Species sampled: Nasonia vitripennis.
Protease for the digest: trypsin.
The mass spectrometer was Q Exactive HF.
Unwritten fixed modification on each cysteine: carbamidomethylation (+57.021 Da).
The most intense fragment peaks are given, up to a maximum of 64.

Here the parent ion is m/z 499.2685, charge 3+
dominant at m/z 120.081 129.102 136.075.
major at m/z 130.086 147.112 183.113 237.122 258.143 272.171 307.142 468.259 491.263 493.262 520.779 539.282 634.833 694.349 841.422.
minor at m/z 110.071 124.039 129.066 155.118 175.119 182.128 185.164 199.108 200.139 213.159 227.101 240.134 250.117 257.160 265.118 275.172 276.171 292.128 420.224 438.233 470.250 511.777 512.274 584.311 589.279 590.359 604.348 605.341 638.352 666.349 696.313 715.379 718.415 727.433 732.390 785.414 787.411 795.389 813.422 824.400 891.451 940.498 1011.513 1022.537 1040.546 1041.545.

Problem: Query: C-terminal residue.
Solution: K, lysine.

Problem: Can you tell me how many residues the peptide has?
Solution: Length: 12 residues.

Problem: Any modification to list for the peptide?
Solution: Modifications to report: none.

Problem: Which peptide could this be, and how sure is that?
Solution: QVTRPEFVTYQK [99%]

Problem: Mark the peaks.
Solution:
147.112,y1
275.172,y2
438.233,y3
539.282,y4
638.352,y5
785.414,y6
1011.513,y8
584.311,y9(2+)
634.833,y10(2+)
129.102,y1-18
130.086,y1-17
257.160,y2-18
258.143,y2-17
420.224,y3-18
468.259,b4-17
694.349,b6-17
841.422,b7-17
940.498,b8-17
470.250,b8-18(2+)
1040.546,b9-18
1041.545,b9-17
520.779,b9-18(2+)
200.139,a2
493.262,parent-18(3+)
199.108,internal PE-28
227.101,internal PE
237.122,internal TY-28
265.118,internal TY
292.128,internal YQ
120.081,imm. F
136.075,imm. Y

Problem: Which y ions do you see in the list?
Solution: y1, y2, y3, y4, y5, y6, y8, y9 and y10.

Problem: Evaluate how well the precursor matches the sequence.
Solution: m/z calculated: 499.2683. Resulting error: +0.4 ppm.

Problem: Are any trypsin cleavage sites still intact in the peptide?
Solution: No missed sites.